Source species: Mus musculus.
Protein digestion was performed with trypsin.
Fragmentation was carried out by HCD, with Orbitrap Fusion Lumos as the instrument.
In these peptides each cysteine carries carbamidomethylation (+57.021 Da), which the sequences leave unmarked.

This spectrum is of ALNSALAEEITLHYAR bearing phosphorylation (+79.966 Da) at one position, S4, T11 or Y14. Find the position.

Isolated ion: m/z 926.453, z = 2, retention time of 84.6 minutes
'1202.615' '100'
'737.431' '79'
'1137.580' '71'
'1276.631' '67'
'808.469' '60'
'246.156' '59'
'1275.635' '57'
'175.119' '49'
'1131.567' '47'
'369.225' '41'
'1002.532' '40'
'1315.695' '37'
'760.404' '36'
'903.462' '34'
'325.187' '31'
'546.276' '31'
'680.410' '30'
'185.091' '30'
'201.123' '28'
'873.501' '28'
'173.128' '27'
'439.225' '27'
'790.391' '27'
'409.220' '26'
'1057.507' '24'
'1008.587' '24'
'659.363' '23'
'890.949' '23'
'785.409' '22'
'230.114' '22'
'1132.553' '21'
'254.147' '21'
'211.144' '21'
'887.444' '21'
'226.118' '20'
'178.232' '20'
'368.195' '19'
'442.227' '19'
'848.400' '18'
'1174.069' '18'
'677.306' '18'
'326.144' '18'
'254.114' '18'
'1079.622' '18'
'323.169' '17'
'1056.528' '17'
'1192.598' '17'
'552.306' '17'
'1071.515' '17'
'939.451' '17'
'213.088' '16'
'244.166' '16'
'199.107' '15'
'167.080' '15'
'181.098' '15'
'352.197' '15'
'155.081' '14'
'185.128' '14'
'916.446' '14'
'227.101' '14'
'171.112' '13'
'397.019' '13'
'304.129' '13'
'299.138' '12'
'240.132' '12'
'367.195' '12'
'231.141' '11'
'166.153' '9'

The answer is S4, corresponding to ALNS[+79.9663]ALAEEITLHYAR. A fit to y8 at 1002.532, y9 at 1131.567 and y10 at 1202.615 is obtained with S4 and not with T11. Supporting ion data: y8 at 1002.532, y9 at 1131.567 and y10 at 1202.615. Fit: S4, not Y14.

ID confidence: 99%
Assignments:
- 175.119: y1
- 185.128: b2
- 246.156: y2
- 352.197: internal-TLH
- 368.195: b4-H3PO4
- 409.220: y3
- 439.225: b5-H3PO4
- 546.276: y4
- 552.306: b6-H3PO4
- 659.363: y5
- 760.404: y6
- 785.409: y14-H3PO4(2+)
- 873.501: y7
- 890.949: y15(2+)
- 1002.532: y8
- 1131.567: y9
- 1202.615: y10
- 1315.695: y11